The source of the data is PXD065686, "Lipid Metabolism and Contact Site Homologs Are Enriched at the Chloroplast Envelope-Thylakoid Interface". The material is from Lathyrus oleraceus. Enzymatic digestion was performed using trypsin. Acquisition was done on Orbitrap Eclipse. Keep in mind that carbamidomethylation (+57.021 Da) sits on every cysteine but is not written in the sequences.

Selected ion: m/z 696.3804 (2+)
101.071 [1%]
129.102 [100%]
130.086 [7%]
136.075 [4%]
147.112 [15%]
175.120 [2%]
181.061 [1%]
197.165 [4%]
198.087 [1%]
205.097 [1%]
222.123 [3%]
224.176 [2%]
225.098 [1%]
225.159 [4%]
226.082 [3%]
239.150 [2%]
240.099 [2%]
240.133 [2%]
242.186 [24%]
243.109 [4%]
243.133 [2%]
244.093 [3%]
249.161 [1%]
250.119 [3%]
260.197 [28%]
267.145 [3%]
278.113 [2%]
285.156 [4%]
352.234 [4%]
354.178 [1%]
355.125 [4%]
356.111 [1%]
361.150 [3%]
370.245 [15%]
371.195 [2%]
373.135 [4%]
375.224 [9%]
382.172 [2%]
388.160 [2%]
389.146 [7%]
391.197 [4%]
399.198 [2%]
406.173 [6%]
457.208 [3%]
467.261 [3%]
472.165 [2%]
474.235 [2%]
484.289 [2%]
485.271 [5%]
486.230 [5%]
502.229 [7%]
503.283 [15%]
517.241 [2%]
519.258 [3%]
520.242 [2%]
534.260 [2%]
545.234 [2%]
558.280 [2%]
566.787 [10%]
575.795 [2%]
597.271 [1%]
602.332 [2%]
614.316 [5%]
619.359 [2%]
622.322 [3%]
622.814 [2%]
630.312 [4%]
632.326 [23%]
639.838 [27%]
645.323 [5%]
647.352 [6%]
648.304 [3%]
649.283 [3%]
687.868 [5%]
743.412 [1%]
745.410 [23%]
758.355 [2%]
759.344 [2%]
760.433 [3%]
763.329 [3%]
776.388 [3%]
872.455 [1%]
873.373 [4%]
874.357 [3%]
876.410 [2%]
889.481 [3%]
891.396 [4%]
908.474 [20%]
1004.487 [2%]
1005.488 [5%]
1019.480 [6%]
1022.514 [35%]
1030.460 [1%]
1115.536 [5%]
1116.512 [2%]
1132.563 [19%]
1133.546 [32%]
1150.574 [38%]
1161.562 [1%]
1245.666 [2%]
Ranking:
* LKQNYLEQDLK | confident, 99%
Modifications: none
Theoretical neutral mass: 1390.7456 Da
Share of listed intensity explained: 80%
Bond coverage: 10 of 10
Protein match: Photosynthetic NDH subunit of lumenal location 2 (KIW84_023471, A0A9D4YFL2)
Residues: 141-151
Neutral mass: 1390.746 Da
Stretches of unproven order: none
What each peak is: {"101.071": "Imm-Q", "129.102": "y1-H2O", "130.086": "y1-NH3", "136.075": "Imm-Y", "147.112": "y1", "224.176": "b2-H2O", "225.159": "b2-NH3", "242.186": "b2", "243.109": "internal-QN", "243.133": "internal-LE", "244.093": "internal-QD", "250.119": "internal-NY-CO", "260.197": "y2", "278.113": "internal-NY", "352.234": "b3-H2O", "355.125": "internal-EQD-H2O", "370.245": "b3", "371.195": "internal-LEQ", "373.135": "internal-EQD", "375.224": "y3", "391.197": "internal-NYL", "406.173": "internal-QNY", "467.261": "b4-NH3", "484.289": "b4", "485.271": "y4-H2O", "503.283": "y4", "519.258": "internal-QNYL", "520.242": "internal-NYLE", "534.260": "internal-YLEQ", "566.787": "b9 2+", "575.795": "y9 2+", "614.316": "y5-H2O", "619.359": "a5", "632.326": "y5", "639.838": "y10 2+", "647.352": "b5", "687.868": "parent-NH3 2+", "743.412": "b6-NH3", "745.410": "y6", "760.433": "b6", "872.455": "b7-NH3", "889.481": "b7", "908.474": "y7", "1005.488": "y8-NH3", "1022.514": "y8", "1115.536": "b9-NH3", "1132.563": "b9", "1133.546": "y9-NH3", "1150.574": "y9"}